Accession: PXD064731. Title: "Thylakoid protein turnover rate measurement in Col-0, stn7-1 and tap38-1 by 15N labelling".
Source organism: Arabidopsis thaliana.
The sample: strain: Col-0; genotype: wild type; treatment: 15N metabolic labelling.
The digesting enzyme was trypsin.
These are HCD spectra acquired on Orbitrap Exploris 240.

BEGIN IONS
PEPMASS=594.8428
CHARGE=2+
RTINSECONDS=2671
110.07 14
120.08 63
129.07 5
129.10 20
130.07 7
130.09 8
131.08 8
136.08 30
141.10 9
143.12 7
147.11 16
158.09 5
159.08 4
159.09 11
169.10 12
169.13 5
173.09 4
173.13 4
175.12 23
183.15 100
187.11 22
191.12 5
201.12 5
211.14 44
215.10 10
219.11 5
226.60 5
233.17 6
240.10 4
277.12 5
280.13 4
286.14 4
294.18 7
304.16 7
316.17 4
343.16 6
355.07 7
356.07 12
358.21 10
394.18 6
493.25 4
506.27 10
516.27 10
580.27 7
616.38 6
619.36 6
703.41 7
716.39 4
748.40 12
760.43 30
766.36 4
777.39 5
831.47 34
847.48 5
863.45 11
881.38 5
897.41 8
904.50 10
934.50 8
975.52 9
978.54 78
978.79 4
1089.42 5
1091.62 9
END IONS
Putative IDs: {"PIFAGSTGGLLR": 0.99}
Modifications: none
Chemical formula: C54H89N15O15
Mass error: +4.0 ppm
Matched intensity: 53%
Backbone bonds with an ion: 7 of 11
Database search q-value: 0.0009
Neutral mass: 1187.671 Da
Cleavage: one end was not made by the enzyme
Residues whose order the peaks leave open: T7-L11
Matched peaks: F immonium at 120.08, internal AG at 129.07, internal TG-CO at 131.08, y1-NH3 at 158.09, internal TG at 159.08, y1 at 175.12, a2 at 183.15, internal FA-CO at 191.12, b2 at 211.14, internal FA at 219.11, b3 at 358.21, y6 at 616.38, y7 at 703.41, y8 at 760.43, y9 at 831.47, y10 at 978.54, y11 at 1091.62